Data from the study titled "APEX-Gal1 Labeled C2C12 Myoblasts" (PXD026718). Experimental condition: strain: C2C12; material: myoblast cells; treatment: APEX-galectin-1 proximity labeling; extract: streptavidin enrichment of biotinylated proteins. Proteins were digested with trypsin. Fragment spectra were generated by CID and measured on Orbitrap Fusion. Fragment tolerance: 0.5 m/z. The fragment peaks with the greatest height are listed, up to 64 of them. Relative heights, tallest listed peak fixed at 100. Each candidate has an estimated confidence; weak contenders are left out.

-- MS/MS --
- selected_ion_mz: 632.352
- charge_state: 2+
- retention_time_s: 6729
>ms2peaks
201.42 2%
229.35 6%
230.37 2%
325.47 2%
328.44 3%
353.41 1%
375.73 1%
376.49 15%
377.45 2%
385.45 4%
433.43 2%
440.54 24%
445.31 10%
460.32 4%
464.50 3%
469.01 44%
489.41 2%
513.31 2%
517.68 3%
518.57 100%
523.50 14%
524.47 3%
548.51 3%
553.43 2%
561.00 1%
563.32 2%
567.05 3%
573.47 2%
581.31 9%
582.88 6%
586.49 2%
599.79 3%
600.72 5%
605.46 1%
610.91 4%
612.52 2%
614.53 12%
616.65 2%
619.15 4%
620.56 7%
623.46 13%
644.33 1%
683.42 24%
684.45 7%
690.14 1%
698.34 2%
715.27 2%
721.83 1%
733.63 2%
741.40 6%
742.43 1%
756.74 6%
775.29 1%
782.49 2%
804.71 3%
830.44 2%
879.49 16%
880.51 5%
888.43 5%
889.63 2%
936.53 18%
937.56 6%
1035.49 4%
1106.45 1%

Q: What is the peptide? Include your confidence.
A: VEVGPVC[Carbamidomethyl]FK[TMT6plex]
Confidence: almost certain

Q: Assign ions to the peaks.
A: y7++ 518.57; y6++ 469.01; y3 683.42; y5++ 440.54; y6 936.53; y5 879.49; y1 376.49; y2 523.50; precursor-H2O++ 623.46; b6 581.31; y3 M+1 684.45; y6 M+1 937.56; y8++ 582.88; b7 741.40; b8 888.43; y5 M+1 880.51; y2 M+1 524.47; y1 M+1 377.45; b7 M+1 742.43

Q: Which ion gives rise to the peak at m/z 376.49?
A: The ion at m/z 376.49 is y1, corresponding to the last residue (K), charge 1+.

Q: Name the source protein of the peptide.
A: Collagen alpha-2(I) chain (Col1a2, Q01149), residues 1364 to 1372.